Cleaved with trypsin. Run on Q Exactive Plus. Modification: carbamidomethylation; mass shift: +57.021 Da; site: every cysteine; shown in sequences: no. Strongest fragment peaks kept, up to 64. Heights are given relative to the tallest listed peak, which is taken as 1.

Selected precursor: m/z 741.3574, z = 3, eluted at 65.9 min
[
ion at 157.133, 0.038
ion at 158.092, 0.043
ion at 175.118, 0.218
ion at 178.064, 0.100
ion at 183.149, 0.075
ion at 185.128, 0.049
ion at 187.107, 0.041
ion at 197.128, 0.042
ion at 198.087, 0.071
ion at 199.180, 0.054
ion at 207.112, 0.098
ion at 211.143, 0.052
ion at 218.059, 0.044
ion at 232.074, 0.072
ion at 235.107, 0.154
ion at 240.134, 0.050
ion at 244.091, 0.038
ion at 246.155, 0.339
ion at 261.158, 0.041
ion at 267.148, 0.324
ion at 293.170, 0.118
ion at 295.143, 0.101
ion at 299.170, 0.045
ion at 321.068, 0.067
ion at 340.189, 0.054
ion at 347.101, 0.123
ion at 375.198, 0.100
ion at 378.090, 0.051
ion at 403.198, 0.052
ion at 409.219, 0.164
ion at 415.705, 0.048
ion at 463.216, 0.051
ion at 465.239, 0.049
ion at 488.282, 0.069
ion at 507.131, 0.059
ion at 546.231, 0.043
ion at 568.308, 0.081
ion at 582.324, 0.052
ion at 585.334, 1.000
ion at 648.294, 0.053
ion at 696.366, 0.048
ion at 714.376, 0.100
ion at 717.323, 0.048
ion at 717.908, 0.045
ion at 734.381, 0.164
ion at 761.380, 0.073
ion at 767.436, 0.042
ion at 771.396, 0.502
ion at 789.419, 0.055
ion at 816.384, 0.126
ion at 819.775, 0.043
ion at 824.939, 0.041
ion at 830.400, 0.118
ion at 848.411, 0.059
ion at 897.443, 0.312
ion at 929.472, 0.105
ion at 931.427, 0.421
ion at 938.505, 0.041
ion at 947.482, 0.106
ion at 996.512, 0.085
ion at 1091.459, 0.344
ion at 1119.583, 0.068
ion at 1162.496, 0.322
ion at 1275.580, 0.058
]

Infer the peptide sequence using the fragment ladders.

With m/z 741.3574 and charge 3+, the precursor has a neutral mass of 2221.050 Da.

y ions in order from the C-terminus, measured from water plus a proton (19.018):
y1 175.118: +156.100 = R
y2 246.155: +71.037 = A
y3 375.198: +129.043 = E
y4 488.282: +113.084 = L/I
y5 585.334: +97.052 = P
y6 714.376: +129.042 = E
y7 771.396: +57.020 = G
y8 931.427: +160.031 = C(+57.02)
y9 1091.459: +160.032 = C(+57.02)
y10 1162.496: +71.037 = A
y11 1275.580: +113.084 = L/I
Mass difference, last y ion to MH+: 946.48 = a gap that this step does not resolve

b-ion series, N-terminus onward, starting at 1.007 (a proton):
b2 235.107: +234.100 = a gap that may be A + Y, or F + S, or H + P (this step gives no order)
b4 463.216: +228.109 = a gap that may be D + L/I, or E + V, or M + P (this step gives no order)
b6 648.294: +185.078 = a gap that may be A + N, or G + Q (this step gives no order)
b7 761.380: +113.086 = L/I
b8 848.411: +87.031 = S
b9 947.482: +99.071 = V

Putting the steps together: (234.100 Da)(228.109 Da)(185.078 Da)LSVLACCGEPLEAR. This is not a full sequence. Leu and Ile weigh the same, so both are written L.

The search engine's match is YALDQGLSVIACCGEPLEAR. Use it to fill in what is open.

234.100 = YA (calculated 234.100)
228.109 = LD (calculated 228.111)
185.078 = QG (calculated 185.080)
The whole peptide comes to 2221.051 Da, against 2221.050 measured.

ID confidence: confident, 99%
Fragment annotation:
- 585.334: y5
- 771.396: y7
- 931.427: y8
- 1091.459: y9
- 246.155: y2
- 1162.496: y10
- 175.118: y1
- 235.107: b2
- 347.101: int. CGE
- 830.400: b8-H2O
- 293.170: y5²⁺
- 947.482: b9
- 929.472: b9-H2O
- 714.376: y6
- 375.198: y3
- 207.112: a2
- 568.308: y5-NH3
- 183.149: int. PL-CO
- 761.380: b7
- 232.074: int. AC
- 488.282: y4
- 321.068: int. CC
- 507.131: int. CCGE
- 848.411: b8
- 1275.580: y11
- 648.294: b6
- 211.143: int. PL
- 378.090: int. CCG
- 463.216: b4
- 185.128: int. AL
- 696.366: y6-H2O
- 299.170: int. QGL
- 218.059: int. CG
- 158.092: y1-NH3
- 546.231: y9²⁺
- 187.107: int. SV
- 157.133: int. AL-CO
- 244.091: int. DQ